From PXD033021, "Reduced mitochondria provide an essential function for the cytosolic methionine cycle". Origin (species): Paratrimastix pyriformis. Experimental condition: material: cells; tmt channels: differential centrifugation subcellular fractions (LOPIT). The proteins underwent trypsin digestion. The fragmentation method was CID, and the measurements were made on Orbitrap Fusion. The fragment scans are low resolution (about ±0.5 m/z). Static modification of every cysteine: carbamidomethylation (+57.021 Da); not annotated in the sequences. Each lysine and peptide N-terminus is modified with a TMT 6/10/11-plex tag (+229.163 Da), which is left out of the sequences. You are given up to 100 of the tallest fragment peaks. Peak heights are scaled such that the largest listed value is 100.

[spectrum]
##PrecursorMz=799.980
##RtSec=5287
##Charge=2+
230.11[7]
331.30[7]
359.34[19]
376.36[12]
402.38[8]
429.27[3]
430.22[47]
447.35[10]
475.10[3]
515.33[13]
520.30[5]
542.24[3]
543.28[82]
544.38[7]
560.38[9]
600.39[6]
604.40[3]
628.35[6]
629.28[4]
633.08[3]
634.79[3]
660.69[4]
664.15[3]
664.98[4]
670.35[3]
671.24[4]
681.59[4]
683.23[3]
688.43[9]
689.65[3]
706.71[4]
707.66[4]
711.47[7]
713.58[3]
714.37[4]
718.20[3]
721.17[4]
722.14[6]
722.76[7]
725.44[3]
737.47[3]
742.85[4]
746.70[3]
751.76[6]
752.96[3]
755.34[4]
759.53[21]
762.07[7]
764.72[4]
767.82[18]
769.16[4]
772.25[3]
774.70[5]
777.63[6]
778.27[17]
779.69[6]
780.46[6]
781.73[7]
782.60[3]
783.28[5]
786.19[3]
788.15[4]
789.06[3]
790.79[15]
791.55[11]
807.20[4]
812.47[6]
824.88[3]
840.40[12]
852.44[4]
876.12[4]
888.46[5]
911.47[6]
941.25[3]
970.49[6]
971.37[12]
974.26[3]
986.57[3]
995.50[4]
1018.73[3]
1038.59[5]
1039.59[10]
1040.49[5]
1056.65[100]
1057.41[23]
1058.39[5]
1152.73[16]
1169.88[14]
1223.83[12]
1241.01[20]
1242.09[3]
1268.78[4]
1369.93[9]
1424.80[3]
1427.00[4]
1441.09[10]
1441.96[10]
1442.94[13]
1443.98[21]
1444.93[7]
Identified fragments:
376.36: y1 +K
447.35: y2 +A
560.38: y3 +I
688.43: y4 +Q
759.53: y5 +A
888.46: y6 +E
1056.65: y8 +PA
1169.88: y9 +L
1241.01: y10 +A
359.34: b1 +E
430.22: b2 +A
543.28: b3 +L
711.47: b5 +PA
840.40: b6 +E
911.47: b7 +A
1039.59: b8 +Q
1152.73: b9 +I
1038.59: y8-H2O
331.30: a1
402.38: a2
515.33: a3
1223.83: b10 or y10-NH3
790.79: precursor-H2O++
544.38: b3 isotope
1040.49: b8 isotope
1242.09: y10 isotope
Interpretation: EALPAEAQIAK
Reliability: 99%
Modifications: only the fixed ones | Chemical formula: C66[13C]8H125N15[15N]2O21 | Matched intensity: 54% | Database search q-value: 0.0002 | Protein match: Twinfilin (PAPYR_4858, A0ABQ8UPP7) | Residues: 315-325 | Species: Paratrimastix pyriformis | Measured neutral mass: 1597.945 Da | Residues the ladder does not order: P4-A5